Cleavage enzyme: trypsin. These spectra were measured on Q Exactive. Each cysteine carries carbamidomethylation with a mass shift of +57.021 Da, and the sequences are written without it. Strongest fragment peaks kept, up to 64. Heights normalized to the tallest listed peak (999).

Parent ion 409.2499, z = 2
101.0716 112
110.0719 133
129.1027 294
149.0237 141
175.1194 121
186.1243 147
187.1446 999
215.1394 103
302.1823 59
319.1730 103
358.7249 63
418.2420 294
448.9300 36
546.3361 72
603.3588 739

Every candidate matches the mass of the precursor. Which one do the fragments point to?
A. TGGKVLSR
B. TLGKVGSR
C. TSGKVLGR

It's B: TLGKVGSR. The counts of b and y ions that match are 2 for A, 8 for B and 2 for C.

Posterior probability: 99%
Peak identities: 175.12 y1; 186.12 int. GK; 187.14 a2; 215.14 b2; 302.18 y6 2+; 319.17 y3; 358.72 y7 2+; 418.24 y4; 546.34 y5; 603.36 y6